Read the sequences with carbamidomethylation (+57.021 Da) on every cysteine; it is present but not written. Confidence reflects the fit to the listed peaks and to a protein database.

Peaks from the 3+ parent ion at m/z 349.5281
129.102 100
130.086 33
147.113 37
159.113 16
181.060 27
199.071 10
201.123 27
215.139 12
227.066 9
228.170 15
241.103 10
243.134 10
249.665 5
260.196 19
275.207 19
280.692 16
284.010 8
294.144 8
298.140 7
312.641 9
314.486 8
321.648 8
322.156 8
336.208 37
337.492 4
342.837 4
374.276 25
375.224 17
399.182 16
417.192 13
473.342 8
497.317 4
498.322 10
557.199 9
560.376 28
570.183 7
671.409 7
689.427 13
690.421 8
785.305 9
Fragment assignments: 129.102 (y1-18) | 130.086 (y1-17) | 147.113 (y1) | 227.066 (b2-18) | 275.207 (y2) | 280.692 (y5(2+)) | 336.208 (y6-18(2+)) | 374.276 (y3) | 473.342 (y4) | 560.376 (y5) | 671.409 (y6-18)
Candidate: EDLESVVKK
ID confidence: 99%
PTMs: none | Chemical formula: C45H79N11O17 | Theoretical neutral mass: 1045.5655 Da | Precursor mass error: -2.9 ppm | From protein: Rab proteins geranylgeranyltransferase component A 2 (CHML, P26374) | Location: 520-528 | Neutral mass: 1045.562 Da | Order taken from the database: E1-E4

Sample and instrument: The sample was obtained from Homo sapiens. Proteolytic enzyme: trypsin. Fragmentation = HCD.